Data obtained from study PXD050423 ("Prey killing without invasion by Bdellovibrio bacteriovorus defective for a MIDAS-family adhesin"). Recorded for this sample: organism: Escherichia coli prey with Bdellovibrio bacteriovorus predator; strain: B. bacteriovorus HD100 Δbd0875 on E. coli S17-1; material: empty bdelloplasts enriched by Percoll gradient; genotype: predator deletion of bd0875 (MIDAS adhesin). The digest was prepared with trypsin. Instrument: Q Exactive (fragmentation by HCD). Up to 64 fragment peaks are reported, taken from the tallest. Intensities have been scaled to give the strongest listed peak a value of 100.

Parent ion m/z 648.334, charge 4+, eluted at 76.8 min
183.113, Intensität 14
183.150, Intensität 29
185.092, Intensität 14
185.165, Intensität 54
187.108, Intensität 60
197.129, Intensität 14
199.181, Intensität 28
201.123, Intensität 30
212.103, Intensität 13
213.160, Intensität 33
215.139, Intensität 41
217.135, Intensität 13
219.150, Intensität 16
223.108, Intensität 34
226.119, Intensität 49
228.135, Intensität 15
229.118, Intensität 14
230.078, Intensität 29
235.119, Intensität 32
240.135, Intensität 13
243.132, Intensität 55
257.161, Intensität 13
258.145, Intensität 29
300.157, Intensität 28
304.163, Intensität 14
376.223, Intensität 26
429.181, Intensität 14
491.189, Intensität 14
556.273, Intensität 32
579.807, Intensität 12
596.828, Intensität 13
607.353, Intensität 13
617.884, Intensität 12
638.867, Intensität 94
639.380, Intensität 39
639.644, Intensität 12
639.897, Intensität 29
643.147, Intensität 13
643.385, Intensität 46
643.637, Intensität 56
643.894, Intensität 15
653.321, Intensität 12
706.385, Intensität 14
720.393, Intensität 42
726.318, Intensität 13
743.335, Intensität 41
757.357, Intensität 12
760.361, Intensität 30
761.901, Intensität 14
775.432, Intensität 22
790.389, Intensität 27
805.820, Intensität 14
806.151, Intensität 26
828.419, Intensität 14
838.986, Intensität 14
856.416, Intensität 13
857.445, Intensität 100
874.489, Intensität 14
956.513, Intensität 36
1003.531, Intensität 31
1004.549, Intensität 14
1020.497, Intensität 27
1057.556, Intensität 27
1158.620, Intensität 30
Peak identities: {"a2": 185.165, "b2": 213.160, "y2-H2O": 257.161, "y2-NH3": 258.145, "int. IEG": 300.157, "y3": 376.223, "int. NDNF": 491.189, "b5": 556.273, "y11^2": 579.807, "y12^2": 653.321, "y7": 720.393, "b7-NH3": 743.335, "b7": 760.361, "b8-NH3": 856.416, "y8": 857.445, "y9": 956.513, "y10": 1057.556, "y11": 1158.620}
Candidates, best first:
- VINDNFGIIEGLM(+15.99)TTVHATTATQK (90%)
Bond coverage: 10 of 23 | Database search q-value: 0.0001 | Order not shown by the fragments: V1-I2, N3-N5, F6-G7, I8-L12, A18-A21, T22-K24